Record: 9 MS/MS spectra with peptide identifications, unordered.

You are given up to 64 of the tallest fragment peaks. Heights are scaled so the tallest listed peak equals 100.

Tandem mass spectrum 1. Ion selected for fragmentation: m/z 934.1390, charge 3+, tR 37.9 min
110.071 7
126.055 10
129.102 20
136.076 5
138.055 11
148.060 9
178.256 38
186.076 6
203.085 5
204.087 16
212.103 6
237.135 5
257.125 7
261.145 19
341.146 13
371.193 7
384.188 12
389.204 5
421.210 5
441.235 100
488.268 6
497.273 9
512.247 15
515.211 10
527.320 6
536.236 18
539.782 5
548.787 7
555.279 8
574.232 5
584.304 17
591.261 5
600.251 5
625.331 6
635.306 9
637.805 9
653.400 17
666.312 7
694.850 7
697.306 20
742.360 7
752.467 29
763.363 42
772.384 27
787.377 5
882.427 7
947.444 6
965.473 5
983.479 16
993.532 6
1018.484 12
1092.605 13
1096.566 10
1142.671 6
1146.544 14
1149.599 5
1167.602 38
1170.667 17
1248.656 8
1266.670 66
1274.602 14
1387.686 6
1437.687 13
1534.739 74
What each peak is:
y1 +E: 148.060
y2 +L: 261.145
y3 +Q: 389.204
y7: 772.384
y13: 1437.687
y14 +P: 1534.739
b5: 515.211
b9: 882.427
b10 +T: 983.479
b11 +L: 1096.566
b11 2+: 548.787
b12 +A: 1167.602
b12 2+: 584.304
b13 +V: 1266.670
y3-H2O: 371.193
b10-H2O: 965.473
b11-H2O 2+: 539.782
b12-H2O: 1149.599
b13-H2O: 1248.656
b13-NH3 2+: 625.331
internal-PNE: 341.146
internal-QPSA: 384.188
internal-PPPE: 421.210
internal-PSAQQ: 512.247
internal-PPPED: 536.236
internal-PPPEDV: 635.306
internal-PPEDVQ: 666.312
Likeliest peptide: SSPNEPKAATLAVPPPEDVQPSAQQLE (strong, 90%)

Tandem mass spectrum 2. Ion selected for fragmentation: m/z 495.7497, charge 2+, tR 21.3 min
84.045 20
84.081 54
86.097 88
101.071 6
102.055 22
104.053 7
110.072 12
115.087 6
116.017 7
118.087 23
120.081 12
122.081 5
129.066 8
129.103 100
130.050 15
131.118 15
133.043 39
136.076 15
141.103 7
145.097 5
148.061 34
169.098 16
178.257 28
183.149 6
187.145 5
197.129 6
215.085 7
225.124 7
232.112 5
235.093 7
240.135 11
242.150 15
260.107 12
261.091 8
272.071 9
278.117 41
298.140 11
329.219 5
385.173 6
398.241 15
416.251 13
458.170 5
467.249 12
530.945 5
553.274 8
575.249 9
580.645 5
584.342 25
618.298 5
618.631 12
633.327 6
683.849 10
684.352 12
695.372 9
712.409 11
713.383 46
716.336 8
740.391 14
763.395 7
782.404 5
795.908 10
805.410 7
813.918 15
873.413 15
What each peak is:
y1 +V: 118.087
y2 +C[+57.0215]: 278.117
y5 +PAE: 575.249
b3 +KSL: 329.219
b4 +S: 416.251
b6 +PA: 584.342
b7 +E: 713.383
b8 +C[+57.0215]: 873.413
y2-H2O: 260.107
b4-H2O: 398.241
b7-H2O: 695.372
internal-PAE: 298.140
internal-SPAE: 385.173
internal-PAEC[+57.0215]: 458.170
E-H2O immonium: 84.045
K-NH3 immonium: 84.081
L/I immonium: 86.097
E immonium: 102.055
C(cam) immonium: 133.043
Likeliest peptide: KSLSPAEC[+57.0215]V (very strong, 99%)

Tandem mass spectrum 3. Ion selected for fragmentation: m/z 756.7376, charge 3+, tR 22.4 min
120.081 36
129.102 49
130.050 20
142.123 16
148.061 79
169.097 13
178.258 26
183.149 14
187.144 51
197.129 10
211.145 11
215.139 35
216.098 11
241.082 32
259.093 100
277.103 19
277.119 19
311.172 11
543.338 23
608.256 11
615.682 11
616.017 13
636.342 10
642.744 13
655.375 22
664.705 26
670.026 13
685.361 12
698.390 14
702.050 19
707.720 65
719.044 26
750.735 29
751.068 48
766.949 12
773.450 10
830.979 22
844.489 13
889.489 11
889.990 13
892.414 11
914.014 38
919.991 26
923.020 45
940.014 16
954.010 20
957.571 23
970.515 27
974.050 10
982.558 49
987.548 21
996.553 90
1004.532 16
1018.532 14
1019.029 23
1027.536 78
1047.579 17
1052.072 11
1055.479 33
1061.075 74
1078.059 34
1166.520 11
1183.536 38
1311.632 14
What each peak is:
y1 +E: 148.061
y2 +E: 277.103
y5 +PSF: 608.256
y8 +RAG: 892.414
y9 +Y: 1055.479
y10 +Q: 1183.536
y11 +K: 1311.632
y16 2+: 919.991
y17 2+ +T: 970.515
y18 2+ +N: 1027.536
y18 3+: 685.361
y19 2+ +T: 1078.059
y19 3+: 719.044
b2 +LT: 215.139
b7: 773.450
b8 +A: 844.489
b9 +L: 957.571
b10 2+ +K: 543.338
b13 2+ +QYR: 766.949
b15 2+ +AG: 830.979
b17 2+ +PS: 923.020
b18 2+ +F: 996.553
b19 2+ +E: 1061.075
y1-H2O: 130.050
y2-H2O: 259.093
y10-NH3: 1166.520
y18-H2O 2+: 1018.532
y18-NH3 2+: 1019.029
b2-H2O: 197.129
b3-H2O: 311.172
b17-H2O 2+: 914.014
b18-H2O 2+: 987.548
b19-H2O 2+: 1052.072
a2: 187.144
prec-H2O 3+: 750.735
prec-NH3 3+: 751.068
internal-TN: 216.098
internal-FE: 277.119
F immonium: 120.081
Likeliest peptide: LTNTSKKALKQYRAGPSFEE (very strong, 99%)

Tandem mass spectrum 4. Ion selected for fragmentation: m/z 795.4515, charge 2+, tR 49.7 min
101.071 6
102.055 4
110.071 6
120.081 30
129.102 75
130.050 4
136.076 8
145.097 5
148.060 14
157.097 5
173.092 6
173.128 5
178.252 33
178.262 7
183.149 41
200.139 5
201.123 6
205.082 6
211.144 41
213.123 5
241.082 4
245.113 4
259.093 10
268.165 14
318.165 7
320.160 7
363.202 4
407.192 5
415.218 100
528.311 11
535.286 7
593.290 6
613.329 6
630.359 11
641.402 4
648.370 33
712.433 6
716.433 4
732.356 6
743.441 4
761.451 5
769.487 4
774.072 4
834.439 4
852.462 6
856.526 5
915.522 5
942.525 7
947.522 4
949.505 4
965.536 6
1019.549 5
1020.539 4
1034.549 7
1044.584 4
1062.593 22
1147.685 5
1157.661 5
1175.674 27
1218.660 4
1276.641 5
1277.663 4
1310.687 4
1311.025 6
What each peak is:
y1 +E: 148.060
y2 +G: 205.082
y3 +L: 318.165
y4 +P: 415.218
y9: 942.525
b2 +AT: 173.092
b3 +F: 320.160
b4 +S: 407.192
b5 +K: 535.286
b6 +I: 648.370
b9 +PIG: 915.522
b10 +F: 1062.593
b11 +I: 1175.674
y1-H2O: 130.050
b6-H2O: 630.359
b10-H2O: 1044.584
b11-H2O: 1157.661
a2: 145.097
a11: 1147.685
internal-IP-CO: 183.149
internal-IP: 211.144
internal-PIG: 268.165
internal-FSK: 363.202
E immonium: 102.055
F immonium: 120.081
Likeliest peptide: ATFSKIPIGFIPLGE (very strong, 99%)

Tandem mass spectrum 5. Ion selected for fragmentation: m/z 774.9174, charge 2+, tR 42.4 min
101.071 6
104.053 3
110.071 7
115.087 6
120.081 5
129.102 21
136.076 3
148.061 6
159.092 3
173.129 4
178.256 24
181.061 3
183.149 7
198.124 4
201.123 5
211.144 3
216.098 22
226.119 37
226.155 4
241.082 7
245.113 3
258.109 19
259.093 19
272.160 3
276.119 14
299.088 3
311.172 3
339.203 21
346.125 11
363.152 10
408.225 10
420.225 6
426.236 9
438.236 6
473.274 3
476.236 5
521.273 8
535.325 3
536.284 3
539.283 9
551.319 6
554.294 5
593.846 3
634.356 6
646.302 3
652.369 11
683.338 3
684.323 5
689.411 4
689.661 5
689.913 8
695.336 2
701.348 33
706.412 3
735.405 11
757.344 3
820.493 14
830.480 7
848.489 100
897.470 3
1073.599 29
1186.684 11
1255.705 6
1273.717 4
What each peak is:
y1 +E: 148.061
y2 +Q: 276.119
y3 +S: 363.152
y4 +L: 476.236
y6 +PQ: 701.348
y8 +PV: 897.470
b2 +LP: 211.144
b6: 551.319
b7 +T: 652.369
b9 +PV: 848.489
b11 +PQ: 1073.599
b12 +L: 1186.684
b13 +S: 1273.717
y2-H2O: 258.109
y2-NH3: 259.093
y3-NH3: 346.125
y6-H2O: 683.338
y6-NH3: 684.323
b7-H2O: 634.356
b9-H2O: 830.480
b13-H2O: 1255.705
a2: 183.149
a9: 820.493
internal-VT-CO: 173.129
internal-PQ-CO: 198.124
internal-VT: 201.123
internal-SQ: 216.098
internal-PQ: 226.119
internal-PQL: 339.203
internal-PQLS: 426.236
internal-PGPSV: 438.236
internal-PVPQL: 535.325
internal-PGPSVT: 539.283
internal-PQLSQ: 554.294
Q immonium: 101.071
Likeliest peptide: LPGPSVTPVPQLSQE (very strong, 99%)

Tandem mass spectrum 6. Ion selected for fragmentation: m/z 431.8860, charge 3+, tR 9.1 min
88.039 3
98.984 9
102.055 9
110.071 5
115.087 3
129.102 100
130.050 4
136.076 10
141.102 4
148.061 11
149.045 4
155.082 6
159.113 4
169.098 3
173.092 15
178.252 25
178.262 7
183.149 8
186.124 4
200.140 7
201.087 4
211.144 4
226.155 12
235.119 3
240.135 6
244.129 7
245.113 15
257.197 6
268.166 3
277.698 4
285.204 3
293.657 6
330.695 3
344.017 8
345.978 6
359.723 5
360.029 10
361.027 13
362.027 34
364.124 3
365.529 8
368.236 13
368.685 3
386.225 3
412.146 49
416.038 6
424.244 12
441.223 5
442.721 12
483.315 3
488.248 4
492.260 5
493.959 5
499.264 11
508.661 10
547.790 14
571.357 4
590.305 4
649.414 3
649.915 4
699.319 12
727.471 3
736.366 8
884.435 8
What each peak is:
y1 +E: 148.061
y2 +P: 245.113
y6: 736.366
y6 2+: 368.685
y10 2+: 590.305
y1-H2O: 130.050
y8-H2O 2+: 488.248
E immonium: 102.055
H immonium: 110.071
Likeliest peptide: NSVEKPHEKPE (strong, 90%)

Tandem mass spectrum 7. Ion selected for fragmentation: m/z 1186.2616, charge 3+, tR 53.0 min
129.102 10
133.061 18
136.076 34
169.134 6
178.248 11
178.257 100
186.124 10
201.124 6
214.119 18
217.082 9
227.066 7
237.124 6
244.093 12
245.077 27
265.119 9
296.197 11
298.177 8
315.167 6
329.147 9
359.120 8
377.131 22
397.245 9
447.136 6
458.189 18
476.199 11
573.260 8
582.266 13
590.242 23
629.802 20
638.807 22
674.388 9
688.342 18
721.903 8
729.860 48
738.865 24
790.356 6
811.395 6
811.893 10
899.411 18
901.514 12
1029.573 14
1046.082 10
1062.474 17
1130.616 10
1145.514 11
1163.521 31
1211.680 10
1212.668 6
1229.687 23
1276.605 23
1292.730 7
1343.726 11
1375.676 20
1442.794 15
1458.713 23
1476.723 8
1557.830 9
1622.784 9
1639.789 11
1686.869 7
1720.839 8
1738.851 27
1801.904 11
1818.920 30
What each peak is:
y1 +N: 133.061
y3 +DE: 377.131
y4 +V: 476.199
y5 +N: 590.242
y7 +TV: 790.356
y16: 1818.920
b2 +DE: 245.077
b4 +DS: 447.136
b8: 899.411
b9 +Y: 1062.474
b10 +T: 1163.521
b10 2+: 582.266
b11 +L: 1276.605
b11 2+: 638.807
b12 +V: 1375.676
b12 2+: 688.342
b13 +T: 1476.723
b13 2+: 738.865
b14 +Y: 1639.789
b15 +V: 1738.851
y2-H2O: 244.093
y3-H2O: 359.120
y4-H2O: 458.189
y16-NH3: 1801.904
b2-H2O: 227.066
b10-H2O: 1145.514
b10-H2O 2+: 573.260
b11-H2O 2+: 629.802
b13-H2O: 1458.713
b13-H2O 2+: 729.860
b14-H2O 2+: 811.395
b15-H2O: 1720.839
a2: 217.082
internal-VN-CO: 186.124
internal-VT: 201.124
internal-VN: 214.119
internal-YT-CO: 237.124
internal-YT: 265.119
internal-VPV: 296.197
internal-PVT: 298.177
internal-TVN: 315.167
internal-NVD: 329.147
internal-VPVT: 397.245
internal-PVTTFK: 674.388
Y immonium: 136.076
b14-H2O 2+ M+1: 811.893
Likeliest peptide: DEDSPNKLYTLVTYVPVTTFKNLQTVNVDEN (very strong, 99%)

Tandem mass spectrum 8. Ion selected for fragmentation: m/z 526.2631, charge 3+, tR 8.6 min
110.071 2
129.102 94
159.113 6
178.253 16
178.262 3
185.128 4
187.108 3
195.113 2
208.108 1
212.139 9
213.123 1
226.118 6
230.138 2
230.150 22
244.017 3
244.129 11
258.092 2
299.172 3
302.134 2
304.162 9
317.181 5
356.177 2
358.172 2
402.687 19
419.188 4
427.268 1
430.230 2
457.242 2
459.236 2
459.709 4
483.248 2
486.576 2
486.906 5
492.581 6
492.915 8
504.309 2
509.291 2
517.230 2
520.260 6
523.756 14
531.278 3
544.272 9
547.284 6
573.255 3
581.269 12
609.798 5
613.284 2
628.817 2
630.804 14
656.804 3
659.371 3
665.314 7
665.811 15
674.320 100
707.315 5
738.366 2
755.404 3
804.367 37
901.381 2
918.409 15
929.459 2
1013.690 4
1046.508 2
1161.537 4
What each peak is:
y2 +RE: 304.162
y3 +D: 419.188
y4 +K: 547.284
y5 +C[+57.0215]: 707.315
y6 +P: 804.367
y6 2+: 402.687
y7 +N: 918.409
y7 2+: 459.709
y8 +K: 1046.508
y8 2+: 523.756
y9 +D: 1161.537
y9 2+: 581.269
y10 2+ +V: 630.804
y11 2+ +S: 674.320
y12 2+ +K: 738.366
y12 3+: 492.581
b2 +TK: 230.150
b3 +S: 317.181
b5 +VD: 531.278
b6 +K: 659.371
y7-NH3: 901.381
y11-H2O 2+: 665.314
y11-NH3 2+: 665.811
b2-H2O: 212.139
b2-NH3: 213.123
b3-H2O: 299.172
b7-H2O: 755.404
prec-H2O 3+: 520.260
internal-SV-CO: 159.113
internal-SV: 187.108
internal-DK: 244.129
internal-PC[+57.0215]: 258.092
internal-SVD: 302.134
internal-DKN: 358.172
internal-KSVD: 430.230
internal-VDKN: 457.242
y12 3+ M+1: 492.915
Likeliest peptide: TKSVDKNPC[+57.0215]KDRE (very strong, 99%)

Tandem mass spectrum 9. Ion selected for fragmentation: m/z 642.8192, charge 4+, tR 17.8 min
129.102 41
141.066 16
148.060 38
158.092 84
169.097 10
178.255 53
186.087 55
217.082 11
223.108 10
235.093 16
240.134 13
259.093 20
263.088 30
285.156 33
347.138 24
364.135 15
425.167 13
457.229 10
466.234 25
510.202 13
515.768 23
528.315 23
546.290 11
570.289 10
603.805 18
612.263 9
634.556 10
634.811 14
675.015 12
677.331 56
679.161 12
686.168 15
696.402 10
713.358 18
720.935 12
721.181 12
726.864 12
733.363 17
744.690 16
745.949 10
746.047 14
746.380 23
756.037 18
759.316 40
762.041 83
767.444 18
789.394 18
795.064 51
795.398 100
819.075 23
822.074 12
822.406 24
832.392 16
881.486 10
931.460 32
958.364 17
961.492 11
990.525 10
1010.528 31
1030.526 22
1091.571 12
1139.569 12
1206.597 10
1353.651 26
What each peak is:
y1 +E: 148.060
y2 +D: 263.088
y3 +T: 364.135
y12: 1353.651
y12 2+: 677.331
y13 2+ +V: 726.864
y21 3+: 762.041
y22 3+ +V: 795.064
b2 +NA: 186.087
b3 +V: 285.156
a2: 158.092
y22 3+ M+1: 795.398
Likeliest peptide: NAVSSGNRDSKVPSEGKKSLYTDE (strong, 90%)

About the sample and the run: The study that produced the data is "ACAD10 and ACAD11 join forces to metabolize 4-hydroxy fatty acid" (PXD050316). Sample source (organism): Homo sapiens. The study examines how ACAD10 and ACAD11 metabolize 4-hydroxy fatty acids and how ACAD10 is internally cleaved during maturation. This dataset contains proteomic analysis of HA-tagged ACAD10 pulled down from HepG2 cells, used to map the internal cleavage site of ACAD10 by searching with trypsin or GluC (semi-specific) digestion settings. HA/SBP-tagged ACAD10 affinity-purified from HepG2 lysate with anti-HA or streptavidin beads; S-Trap digestion with trypsin/LysC; nano-LC reversed-phase C18 gradient; Orbitrap Fusion Lumos DDA with HCD, Orbitrap MS1/MS2; Proteome Discoverer Sequest search. Recorded for this sample: material: cell lysate affinity pull-down; extract: anti-HA pull-down. Cleaved with Glu-C. The fragmentation method was HCD, and the measurements were made on Orbitrap Fusion Lumos.